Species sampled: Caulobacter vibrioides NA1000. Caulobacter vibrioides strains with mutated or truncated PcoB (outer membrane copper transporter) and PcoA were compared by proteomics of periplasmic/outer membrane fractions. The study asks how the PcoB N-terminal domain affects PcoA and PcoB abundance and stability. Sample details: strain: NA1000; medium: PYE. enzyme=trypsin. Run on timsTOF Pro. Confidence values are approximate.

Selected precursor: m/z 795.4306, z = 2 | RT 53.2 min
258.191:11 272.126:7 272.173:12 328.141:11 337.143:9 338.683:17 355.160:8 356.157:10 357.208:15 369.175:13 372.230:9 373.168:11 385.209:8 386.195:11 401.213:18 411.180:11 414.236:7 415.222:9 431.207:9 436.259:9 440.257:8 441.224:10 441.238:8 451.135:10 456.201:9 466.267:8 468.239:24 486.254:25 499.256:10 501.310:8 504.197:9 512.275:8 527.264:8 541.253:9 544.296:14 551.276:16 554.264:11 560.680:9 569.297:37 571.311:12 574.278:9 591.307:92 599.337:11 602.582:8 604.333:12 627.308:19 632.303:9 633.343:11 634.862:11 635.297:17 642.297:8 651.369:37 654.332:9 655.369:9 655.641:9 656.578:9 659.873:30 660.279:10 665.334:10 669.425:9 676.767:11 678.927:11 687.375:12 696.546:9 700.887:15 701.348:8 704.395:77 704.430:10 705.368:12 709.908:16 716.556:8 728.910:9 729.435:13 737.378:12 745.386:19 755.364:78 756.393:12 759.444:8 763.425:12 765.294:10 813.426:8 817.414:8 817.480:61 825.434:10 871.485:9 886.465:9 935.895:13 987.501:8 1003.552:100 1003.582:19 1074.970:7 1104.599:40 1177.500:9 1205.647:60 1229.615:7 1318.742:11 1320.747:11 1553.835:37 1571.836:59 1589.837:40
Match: DGVLTTWLLNTSAAK
How sure: very high, 99%
Next best: nothing close
Formula: C71H116N18O23; Calculated monoisotopic mass: 1588.8461 Da; Error: +0.4 ppm; Bond coverage: 7 of 14; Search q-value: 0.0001; Protein match: Zn-dependent protease family protein (CCNA_00311, A0A0H3C495); Position in protein: 306-320; Species: Caulobacter vibrioides; Precursor neutral mass: 1588.847 Da; Order taken from the database: D1-V3, N10-K15
Peak assignments: b3 (272.126), b4 (385.209), b5-18 (468.239), b5 (486.254), y10-17^2+ (544.296), b6-18 (569.297), y6-17 (574.278), y6 (591.307), y12-17^2+ (651.369), y12^2+ (659.873), y7-17 (687.375), y13-17^2+ (700.887), y7 (704.395), y14-18^2+ (728.910), b7-18 (755.364), y8 (817.480), b8 (886.465), y9 (1003.552), y10 (1104.599), y11 (1205.647), y12 (1318.742)